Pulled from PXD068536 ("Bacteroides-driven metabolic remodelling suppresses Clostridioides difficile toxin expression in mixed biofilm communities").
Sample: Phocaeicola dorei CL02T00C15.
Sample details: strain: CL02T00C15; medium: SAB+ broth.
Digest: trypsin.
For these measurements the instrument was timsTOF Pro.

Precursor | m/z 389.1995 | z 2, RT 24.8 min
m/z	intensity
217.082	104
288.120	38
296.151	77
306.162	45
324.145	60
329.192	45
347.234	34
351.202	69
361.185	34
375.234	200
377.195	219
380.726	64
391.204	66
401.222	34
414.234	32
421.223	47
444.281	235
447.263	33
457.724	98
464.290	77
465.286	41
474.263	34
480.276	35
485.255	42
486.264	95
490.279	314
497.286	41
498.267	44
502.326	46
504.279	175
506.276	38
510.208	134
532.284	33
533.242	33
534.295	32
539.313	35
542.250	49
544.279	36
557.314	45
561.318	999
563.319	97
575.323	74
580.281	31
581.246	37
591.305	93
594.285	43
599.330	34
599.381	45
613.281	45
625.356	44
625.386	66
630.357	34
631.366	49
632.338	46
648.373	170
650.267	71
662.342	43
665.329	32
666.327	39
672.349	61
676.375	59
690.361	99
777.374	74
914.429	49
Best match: SEALAMR [confident]
Error: -0.8 ppm; Bond coverage: 5 of 6; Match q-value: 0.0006
Matched peaks: 306.162 = y2, 377.195 = y3, 490.279 = y4, 561.318 = y5, 690.361 = y6, 217.082 = b2, 288.120 = b3, 672.349 = y6-H2O